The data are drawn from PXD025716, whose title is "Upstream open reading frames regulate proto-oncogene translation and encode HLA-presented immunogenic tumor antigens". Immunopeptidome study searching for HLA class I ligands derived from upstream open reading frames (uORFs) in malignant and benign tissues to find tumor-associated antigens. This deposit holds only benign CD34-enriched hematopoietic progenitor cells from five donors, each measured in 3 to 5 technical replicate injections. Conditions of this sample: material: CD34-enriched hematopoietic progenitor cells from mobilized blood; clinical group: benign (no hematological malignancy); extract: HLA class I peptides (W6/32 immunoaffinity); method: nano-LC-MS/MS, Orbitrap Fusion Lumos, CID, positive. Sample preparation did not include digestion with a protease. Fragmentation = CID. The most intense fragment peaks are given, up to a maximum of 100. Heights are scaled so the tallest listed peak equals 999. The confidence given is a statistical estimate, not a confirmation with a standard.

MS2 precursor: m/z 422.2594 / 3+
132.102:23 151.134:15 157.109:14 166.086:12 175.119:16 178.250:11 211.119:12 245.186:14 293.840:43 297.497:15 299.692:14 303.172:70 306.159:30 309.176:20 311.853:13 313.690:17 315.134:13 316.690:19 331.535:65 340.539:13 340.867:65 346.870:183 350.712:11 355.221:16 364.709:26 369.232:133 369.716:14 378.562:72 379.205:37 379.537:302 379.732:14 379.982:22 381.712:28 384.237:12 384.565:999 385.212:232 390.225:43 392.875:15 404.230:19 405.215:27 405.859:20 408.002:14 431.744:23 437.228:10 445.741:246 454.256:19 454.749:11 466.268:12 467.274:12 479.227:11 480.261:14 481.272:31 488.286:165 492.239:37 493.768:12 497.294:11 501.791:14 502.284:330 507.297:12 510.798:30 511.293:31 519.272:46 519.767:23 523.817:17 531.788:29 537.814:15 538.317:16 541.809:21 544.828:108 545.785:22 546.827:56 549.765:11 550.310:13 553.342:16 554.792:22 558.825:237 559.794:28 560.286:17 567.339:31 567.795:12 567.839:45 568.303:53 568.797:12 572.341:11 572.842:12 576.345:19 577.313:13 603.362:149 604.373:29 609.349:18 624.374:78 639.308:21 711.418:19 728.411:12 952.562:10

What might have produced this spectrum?
1) RRFYRQLLL (almost certain)

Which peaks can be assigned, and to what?
502.28 = b7-NH3++ | 445.74 = b6-NH3++ | 558.83 = b8-NH3++ | 303.17 = b4-H2O++ | 390.23 = b5++ | 567.34 = b8++ | 510.80 = b7++ | 381.71 = b5-NH3++ | 132.10 = y1 | 454.26 = b6++ | 501.79 = b7-H2O++ | 245.19 = y2 | 157.11 = b2++ | 952.56 = y7